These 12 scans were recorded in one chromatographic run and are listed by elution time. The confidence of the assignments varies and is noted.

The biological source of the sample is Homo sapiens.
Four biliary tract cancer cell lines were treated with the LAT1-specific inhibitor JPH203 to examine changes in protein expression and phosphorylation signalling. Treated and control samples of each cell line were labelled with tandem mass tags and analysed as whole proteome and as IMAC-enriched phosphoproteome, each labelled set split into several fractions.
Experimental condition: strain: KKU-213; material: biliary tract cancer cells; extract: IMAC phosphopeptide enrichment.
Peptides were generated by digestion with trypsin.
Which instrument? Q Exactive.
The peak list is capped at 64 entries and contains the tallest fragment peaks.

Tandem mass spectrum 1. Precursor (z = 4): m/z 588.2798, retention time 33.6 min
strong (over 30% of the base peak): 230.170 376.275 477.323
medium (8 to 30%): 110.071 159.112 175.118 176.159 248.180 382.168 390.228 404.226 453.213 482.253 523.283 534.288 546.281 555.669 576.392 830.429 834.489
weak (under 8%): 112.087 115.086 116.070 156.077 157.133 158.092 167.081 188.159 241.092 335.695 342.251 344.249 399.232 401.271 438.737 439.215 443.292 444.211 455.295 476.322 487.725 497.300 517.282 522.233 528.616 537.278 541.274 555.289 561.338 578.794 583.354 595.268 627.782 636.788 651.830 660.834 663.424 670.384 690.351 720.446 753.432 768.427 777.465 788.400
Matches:
  [TMT6plex]-GRAS[Phospho]SHS[Phospho]SQTQGGGSVTK[TMT6plex]	50%
  [TMT6plex]-GRASS[Phospho]HS[Phospho]SQTQGGGSVTK[TMT6plex]	40%
The fragments leave the site open.
Fragment ions (best match): 376.28: y1, 477.32: y2, 576.39: y3, 663.42: y4, 720.45: y5, 777.47: y6, 834.49: y7, 443.29: b2, 453.21: b6^2, 497.30: b3-17, 583.35: b4-98, 670.38: b5-98, 335.70: b5-98^2, 404.23: b6-98^2, 444.21: b6-18^2, 487.73: b7-98^2, 595.27: b9-98^2, 110.07: imm(H), 112.09: imm(R-17), 230.17: whole tag

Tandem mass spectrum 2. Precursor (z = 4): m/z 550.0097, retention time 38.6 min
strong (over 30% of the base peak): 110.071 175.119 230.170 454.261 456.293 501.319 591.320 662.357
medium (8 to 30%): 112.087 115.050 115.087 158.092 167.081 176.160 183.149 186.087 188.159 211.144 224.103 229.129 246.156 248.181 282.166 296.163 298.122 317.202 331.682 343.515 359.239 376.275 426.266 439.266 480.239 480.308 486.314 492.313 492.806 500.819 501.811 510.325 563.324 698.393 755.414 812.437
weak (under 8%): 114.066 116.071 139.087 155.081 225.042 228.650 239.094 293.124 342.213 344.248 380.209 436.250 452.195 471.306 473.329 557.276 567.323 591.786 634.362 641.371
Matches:
  [TMT6plex]-SHHAPMS[Phospho]PGSSGGGGQPLAR	98%
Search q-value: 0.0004
Fragment ions: 175.12: y1, 246.16: y2, 359.24: y3, 456.29: y4, 228.65: y4^2, 641.37: y6, 698.39: y7, 755.41: y8, 812.44: y9, 317.20: b1, 454.26: b2, 591.32: b3, 296.16: b3^2, 662.36: b4, 331.68: b4^2, 380.21: b5^2, 158.09: y1-17, 229.13: y2-17, 342.21: y3-17, 439.27: y4-17, 567.32: y5-17, 436.25: b2-18, 480.24: b7-98^2, 557.28: b9-98^2, 426.27: a2, 563.32: a3, 634.36: a4, 115.05: int. GG, 155.08: int. PG, 183.15: int. PL-28, 186.09: int. GQ, 211.14: int. PL, 110.07: imm(H), 112.09: imm(R-17), 230.17: whole tag

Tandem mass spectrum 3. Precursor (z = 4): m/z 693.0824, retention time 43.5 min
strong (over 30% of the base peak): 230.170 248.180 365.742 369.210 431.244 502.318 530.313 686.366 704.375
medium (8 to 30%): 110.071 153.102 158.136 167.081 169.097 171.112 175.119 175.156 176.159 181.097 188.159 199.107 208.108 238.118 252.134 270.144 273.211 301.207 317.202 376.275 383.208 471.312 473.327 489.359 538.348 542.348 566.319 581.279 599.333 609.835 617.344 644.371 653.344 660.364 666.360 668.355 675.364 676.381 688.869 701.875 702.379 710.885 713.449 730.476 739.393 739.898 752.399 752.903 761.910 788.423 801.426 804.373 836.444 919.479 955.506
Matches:
  [TMT6plex]-SNVSSPAT[Phospho]PTASS[Phospho]SSSTTPTRK[TMT6plex]	25%
  [TMT6plex]-SNVSSPAT[Phospho]PTAS[Phospho]SSSSTTPTRK[TMT6plex]	20%
  [TMT6plex]-SNVSSPAT[Phospho]PTASSS[Phospho]SSTTPTRK[TMT6plex]	20%
  [TMT6plex]-SNVSSPAT[Phospho]PTASSSS[Phospho]STTPTRK[TMT6plex]	10%
The fragments leave the site open.
Fragment ions (best match): 376.28: y1, 730.48: y4, 365.74: y4^2, 317.20: b1, 431.24: b2, 530.31: b3, 617.34: b4, 704.38: b5, 801.43: b6, 713.45: y4-17, 675.36: y11-98^2, 710.89: y12-98^2, 599.33: b4-18, 686.37: b5-18, 955.51: b8-98, 502.32: a3, 676.38: a5, 252.13: int. PTA-18, 270.14: int. PTA, 230.17: whole tag

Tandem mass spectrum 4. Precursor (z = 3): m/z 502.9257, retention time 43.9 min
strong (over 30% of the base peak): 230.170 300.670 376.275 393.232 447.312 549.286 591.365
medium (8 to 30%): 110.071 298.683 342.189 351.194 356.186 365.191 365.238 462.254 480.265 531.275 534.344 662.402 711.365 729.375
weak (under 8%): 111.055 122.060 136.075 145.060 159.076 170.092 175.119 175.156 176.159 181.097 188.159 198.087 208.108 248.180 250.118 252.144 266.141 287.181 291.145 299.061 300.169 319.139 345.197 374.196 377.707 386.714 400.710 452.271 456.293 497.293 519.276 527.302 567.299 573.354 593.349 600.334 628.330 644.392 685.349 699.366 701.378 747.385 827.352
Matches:
  [TMT6plex]-YSS[Phospho]PTAGSAK[TMT6plex]	95%
  [TMT6plex]-YSSPT[Phospho]AGSAK[TMT6plex]	5%
The fragments leave the site open.
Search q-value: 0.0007
Fragment ions (best match): 376.28: y1, 447.31: y2, 534.34: y3, 591.37: y4, 662.40: y5, 393.23: b1, 480.27: b2, 573.35: y4-18, 287.18: y4-18^2, 644.39: y5-18, 462.25: b2-18, 549.29: b3-98, 747.39: b5-98, 827.35: b5-18, 365.24: a1, 452.27: a2, 145.06: int. GS, 159.08: int. SA, 136.08: imm(Y), 230.17: whole tag

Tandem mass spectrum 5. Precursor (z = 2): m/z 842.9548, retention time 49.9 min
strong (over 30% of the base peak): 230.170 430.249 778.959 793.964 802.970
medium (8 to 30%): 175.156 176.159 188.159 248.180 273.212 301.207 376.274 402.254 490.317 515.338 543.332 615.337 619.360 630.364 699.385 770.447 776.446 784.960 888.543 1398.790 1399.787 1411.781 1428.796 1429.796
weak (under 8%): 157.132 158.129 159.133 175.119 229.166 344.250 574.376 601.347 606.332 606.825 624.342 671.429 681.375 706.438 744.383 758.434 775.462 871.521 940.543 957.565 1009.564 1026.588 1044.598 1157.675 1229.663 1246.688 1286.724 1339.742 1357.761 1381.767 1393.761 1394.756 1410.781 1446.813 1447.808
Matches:
  [TMT6plex]-AEISS[Phospho]IRENK[TMT6plex]	99%
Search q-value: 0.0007
Fragment ions: 376.27: y1, 490.32: y2, 619.36: y3, 775.46: y4, 888.54: y5, 301.21: b1, 430.25: b2, 543.33: b3, 630.36: b4, 601.35: y3-18, 758.43: y4-17, 871.52: y5-17, 957.57: y6-98, 1044.60: y7-98, 1157.68: y8-98, 1286.72: y9-98, 699.39: b5-98, 606.33: b9-98^2, 273.21: a1, 402.25: a2, 515.34: a3, 793.96: precursor-98^2, 230.17: whole tag

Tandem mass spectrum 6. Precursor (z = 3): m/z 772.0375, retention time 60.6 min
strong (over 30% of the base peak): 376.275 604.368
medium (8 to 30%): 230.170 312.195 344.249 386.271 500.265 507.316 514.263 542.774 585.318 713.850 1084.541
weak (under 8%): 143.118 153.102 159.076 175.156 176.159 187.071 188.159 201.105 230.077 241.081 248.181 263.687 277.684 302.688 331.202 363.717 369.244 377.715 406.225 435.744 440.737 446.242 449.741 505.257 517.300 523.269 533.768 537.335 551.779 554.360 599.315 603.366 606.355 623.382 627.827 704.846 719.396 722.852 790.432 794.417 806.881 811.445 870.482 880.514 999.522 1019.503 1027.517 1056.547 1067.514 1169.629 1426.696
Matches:
  [TMT6plex]-RPAS[Phospho]MGSEGLGGDADPMK[TMT6plex]	99%
Fragment ions: 376.28: y1, 507.32: y2, 604.37: y3, 302.69: y3^2, 719.40: y4, 790.43: y5, 1019.50: y8, 386.27: b1, 554.36: b3, 277.68: b3^2, 722.85: y13-18^2, 537.34: b3-17, 623.38: b4-98, 312.20: b4-98^2, 377.72: b5-98^2, 811.45: b6-98, 406.23: b6-98^2, 449.74: b7-98^2, 1027.52: b8-98, 514.26: b8-98^2, 1084.54: b9-98, 542.77: b9-98^2, 599.32: b10-98^2, 627.83: b11-98^2, 1426.70: b13-98, 713.85: b13-98^2, 806.88: b15-98^2, 159.08: int. EG-28, 187.07: int. EG, 230.08: int. GGD, 230.17: whole tag

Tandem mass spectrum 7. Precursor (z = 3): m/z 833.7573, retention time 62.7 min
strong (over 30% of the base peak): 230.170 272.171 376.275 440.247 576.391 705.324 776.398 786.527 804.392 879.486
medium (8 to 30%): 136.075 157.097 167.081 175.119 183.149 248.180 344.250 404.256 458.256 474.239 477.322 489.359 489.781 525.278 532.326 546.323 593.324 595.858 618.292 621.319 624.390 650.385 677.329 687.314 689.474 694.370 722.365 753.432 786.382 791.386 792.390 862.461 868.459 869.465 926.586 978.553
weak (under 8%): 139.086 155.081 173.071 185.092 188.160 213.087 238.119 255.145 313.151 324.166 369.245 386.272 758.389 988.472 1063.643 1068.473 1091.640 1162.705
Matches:
  [TMT6plex]-RPPSPDVIVLSDNEQPSS[Phospho]PR	85%
  [TMT6plex]-RPPSPDVIVLSDNEQPS[Phospho]SPR	5%
The fragments leave the site open.
Fragment ions (best match): 175.12: y1, 272.17: y2, 386.27: b1, 879.49: b6, 440.25: b6^2, 978.55: b7, 489.78: b7^2, 1091.64: b8, 546.32: b8^2, 595.86: b9^2, 753.43: b12^2, 255.15: y2-17, 525.28: y5-98, 650.39: b4-17, 862.46: b6-17, 1063.64: a8, 313.15: int. QPS, 230.17: whole tag

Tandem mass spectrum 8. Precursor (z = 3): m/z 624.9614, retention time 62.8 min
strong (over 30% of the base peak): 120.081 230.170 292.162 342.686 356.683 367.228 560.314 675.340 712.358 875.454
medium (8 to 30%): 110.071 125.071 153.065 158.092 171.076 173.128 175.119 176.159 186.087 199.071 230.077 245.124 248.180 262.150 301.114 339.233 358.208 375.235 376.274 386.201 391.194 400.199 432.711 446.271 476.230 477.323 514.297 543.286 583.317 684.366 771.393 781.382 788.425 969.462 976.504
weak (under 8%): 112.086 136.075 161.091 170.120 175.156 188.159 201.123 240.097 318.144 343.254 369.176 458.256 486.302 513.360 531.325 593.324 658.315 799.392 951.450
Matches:
  [TMT6plex]-HFS[Phospho]ESTSIDNALSR	98%
Fragment ions: 175.12: y1, 262.15: y2, 375.24: y3, 446.27: y4, 560.31: y5, 675.34: y6, 788.43: y7, 875.45: y8, 976.50: y9, 367.23: b1, 514.30: b2, 158.09: y1-17, 245.12: y2-17, 358.21: y3-17, 543.29: y5-17, 658.32: y6-17, 771.39: y7-17, 386.20: y7-17^2, 583.32: b3-98, 292.16: b3-98^2, 712.36: b4-98, 356.68: b4-98^2, 799.39: b5-98, 400.20: b5-98^2, 339.23: a1, 486.30: a2, 173.13: int. SI-28, 186.09: int. NA, 201.12: int. SI, 230.08: int. DN, 301.11: int. DNA, 110.07: imm(H), 112.09: imm(R-17), 120.08: imm(F), 230.17: whole tag

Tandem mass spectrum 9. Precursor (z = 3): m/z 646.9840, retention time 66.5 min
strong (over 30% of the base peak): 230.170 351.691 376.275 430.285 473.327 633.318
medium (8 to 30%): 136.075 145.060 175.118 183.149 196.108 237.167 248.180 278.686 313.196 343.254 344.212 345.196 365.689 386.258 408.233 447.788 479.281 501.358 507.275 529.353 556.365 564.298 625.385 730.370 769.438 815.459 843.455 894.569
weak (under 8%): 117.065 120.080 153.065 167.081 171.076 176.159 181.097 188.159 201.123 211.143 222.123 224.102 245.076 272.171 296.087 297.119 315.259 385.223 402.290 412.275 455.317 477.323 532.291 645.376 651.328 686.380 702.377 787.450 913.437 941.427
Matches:
  [TMT6plex]-NYGS[Phospho]PLISGST[Phospho]PK[TMT6plex]	95%
Fragment ions: 376.28: y1, 473.33: y2, 237.17: y2^2, 344.21: b1, 507.28: b2, 564.30: b3, 941.43: b6, 455.32: y2-18, 556.37: y3-98, 278.69: y3-98^2, 787.45: y6-98, 633.32: b4-98, 730.37: b5-98, 843.46: b6-98, 479.28: a2, 913.44: a6, 117.07: int. SG-28, 145.06: int. SG, 183.15: int. PL-28, 201.12: int. IS, 211.14: int. PL, 136.08: imm(Y), 230.17: whole tag

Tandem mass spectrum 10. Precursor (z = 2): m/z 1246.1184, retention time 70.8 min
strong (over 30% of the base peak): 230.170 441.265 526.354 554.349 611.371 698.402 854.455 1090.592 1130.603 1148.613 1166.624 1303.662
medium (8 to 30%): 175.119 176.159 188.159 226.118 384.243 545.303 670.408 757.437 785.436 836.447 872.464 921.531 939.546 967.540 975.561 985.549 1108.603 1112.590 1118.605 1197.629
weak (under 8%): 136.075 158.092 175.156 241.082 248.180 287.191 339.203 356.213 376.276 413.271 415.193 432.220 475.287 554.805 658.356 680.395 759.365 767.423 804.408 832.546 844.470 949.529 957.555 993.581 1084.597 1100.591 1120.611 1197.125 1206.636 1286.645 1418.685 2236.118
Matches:
  [TMT6plex]-GS[Phospho]FK[TMT6plex]DDPQLYQEIQER	99%
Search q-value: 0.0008
Fragment ions: 175.12: y1, 432.22: y3, 545.30: y4, 1303.66: y10, 1418.69: y11, 287.19: b1, 158.09: y1-17, 415.19: y3-17, 1286.65: y10-17, 356.21: b2-98, 975.56: b5-98, 1090.59: b6-98, 658.36: b8-98^2, 1197.13: precursor-98^2, 136.08: imm(Y), 230.17: whole tag

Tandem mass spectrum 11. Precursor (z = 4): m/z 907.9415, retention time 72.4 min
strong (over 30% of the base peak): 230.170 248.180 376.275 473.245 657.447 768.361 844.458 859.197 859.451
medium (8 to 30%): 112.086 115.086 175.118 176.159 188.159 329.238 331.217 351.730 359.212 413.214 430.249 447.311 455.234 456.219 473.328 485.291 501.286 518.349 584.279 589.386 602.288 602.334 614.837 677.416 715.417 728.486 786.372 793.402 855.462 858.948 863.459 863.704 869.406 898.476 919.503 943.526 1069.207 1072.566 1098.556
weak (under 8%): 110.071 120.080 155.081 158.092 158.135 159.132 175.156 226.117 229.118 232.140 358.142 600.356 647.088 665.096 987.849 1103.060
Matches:
  [TMT6plex]-EAATLEVERPLPMEVEK[TMT6plex]NS[Phospho]TPS[Phospho]EPGSGR	45%
  [TMT6plex]-EAATLEVERPLPMEVEK[TMT6plex]NS[Phospho]T[Phospho]PSEPGSGR	40%
  [TMT6plex]-EAATLEVERPLPMEVEK[TMT6plex]NST[Phospho]PS[Phospho]EPGSGR	15%
The fragments leave the site open.
Fragment ions (best match): 175.12: y1, 232.14: y2, 473.25: y5, 602.29: y6, 359.21: b1, 430.25: b2, 501.29: b3, 602.33: b4, 715.42: b5, 844.46: b6, 943.53: b7, 1072.57: b8, 614.84: b9^2, 898.48: b14^2, 158.09: y1-17, 455.23: y5-18, 456.22: y5-17, 584.28: y6-18, 768.36: y8-98, 869.41: y9-98, 331.22: a1, 358.14: int. PME, 112.09: imm(R-17), 230.17: whole tag

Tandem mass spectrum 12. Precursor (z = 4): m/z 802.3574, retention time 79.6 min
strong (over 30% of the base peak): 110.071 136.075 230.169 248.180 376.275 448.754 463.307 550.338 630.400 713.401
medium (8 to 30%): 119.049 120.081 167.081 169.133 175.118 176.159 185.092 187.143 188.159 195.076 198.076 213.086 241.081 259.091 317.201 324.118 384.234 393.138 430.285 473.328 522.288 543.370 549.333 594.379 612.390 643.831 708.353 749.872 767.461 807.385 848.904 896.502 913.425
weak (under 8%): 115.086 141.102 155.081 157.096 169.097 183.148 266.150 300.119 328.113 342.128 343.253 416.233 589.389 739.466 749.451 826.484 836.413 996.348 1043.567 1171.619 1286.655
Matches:
  [TMT6plex]-SLLSHEFQDET[Phospho]DT[Phospho]EEETLYSSK[TMT6plex]	55%
  [TMT6plex]-SLLSHEFQDET[Phospho]DTEEET[Phospho]LYSSK[TMT6plex]	45%
The fragments leave the site open.
Fragment ions (best match): 376.28: y1, 463.31: y2, 550.34: y3, 713.40: y4, 826.48: y5, 317.20: b1, 430.29: b2, 543.37: b3, 630.40: b4, 767.46: b5, 384.23: b5^2, 896.50: b6, 448.75: b6^2, 1043.57: b7, 522.29: b7^2, 1171.62: b8, 1286.66: b9, 643.83: b9^2, 708.35: b10^2, 612.39: b4-18, 749.45: b5-18, 749.87: b11-98^2, 807.39: b12-98^2, 739.47: a5, 241.08: int. EE-18, 259.09: int. EE, 110.07: imm(H), 120.08: imm(F), 136.08: imm(Y), 230.17: whole tag